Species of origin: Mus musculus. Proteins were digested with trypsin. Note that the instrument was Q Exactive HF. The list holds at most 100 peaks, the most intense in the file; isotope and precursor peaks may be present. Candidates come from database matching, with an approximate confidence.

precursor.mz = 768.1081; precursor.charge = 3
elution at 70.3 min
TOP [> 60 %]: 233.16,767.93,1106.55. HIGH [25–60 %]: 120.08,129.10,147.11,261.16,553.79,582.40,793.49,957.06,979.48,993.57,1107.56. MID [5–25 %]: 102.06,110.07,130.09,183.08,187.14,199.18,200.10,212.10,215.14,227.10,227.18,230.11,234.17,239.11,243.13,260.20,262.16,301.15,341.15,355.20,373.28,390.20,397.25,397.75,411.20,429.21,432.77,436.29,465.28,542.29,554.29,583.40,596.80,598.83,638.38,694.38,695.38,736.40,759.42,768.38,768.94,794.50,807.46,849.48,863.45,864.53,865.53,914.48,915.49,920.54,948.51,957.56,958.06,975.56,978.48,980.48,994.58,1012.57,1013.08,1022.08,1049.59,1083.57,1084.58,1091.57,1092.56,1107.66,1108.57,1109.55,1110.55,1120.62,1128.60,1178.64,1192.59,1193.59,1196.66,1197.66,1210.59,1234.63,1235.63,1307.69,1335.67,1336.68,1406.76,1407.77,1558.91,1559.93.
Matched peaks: y1 +K (147.11), y5 (582.40), y7 +PN (793.49), y7^2+ (397.25), y8 +A (864.53), y8^2+ (432.77), y9 +E (993.57), y14 (1558.91), y17^2+ +PEK (957.06), y17^3+ (638.38), b2 +FL (261.16), b3 +E (390.20), b9 (1083.57), b9^2+ (542.29), b10 +I (1196.66), b10^2+ (598.83), y1-H2O (129.10), y1-NH3 (130.09), y9-H2O (975.56), y18-H2O^2+ (1012.57), b10-H2O (1178.64), a2 (233.16), int. LI-CO (199.18), int. PN (212.10), int. LE-CO (215.14), int. EP (227.10), int. LI (227.18), int. LE (243.13), int. PEK (355.20), int. PPLK (436.29), int. PEKPEL (694.38), immonium E (102.06), immonium F (120.08), a2 isotope (234.17), b2 isotope (262.16), y7^2+ isotope (397.75), y5 isotope (583.40), int. PEKPEL isotope (695.38), y7 isotope (794.50), y8 isotope (865.53), y17^2+ isotope (957.56), y17^2+ 2nd isotope (958.06), y9 isotope (994.58), y18-H2O^2+ isotope (1013.08), b9 isotope (1084.58), b10 isotope (1197.66), y14 isotope (1559.93)
Best hit: FLEPEKPELILEAPNPPLKK [99%]
Modified residues: none | Molecular formula: C109H176N24O30 | Monoisotopic mass: 2301.2984 Da | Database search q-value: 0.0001 | Protein: tRNA pseudouridine synthase Pus10 (Pus10, Q9D3U0) | Location: 51-70 | Observed mass: 2301.302 Da | Stretches of unproven order: F1-L2, P4-K6, P7-L9, P14-N15, P16-K19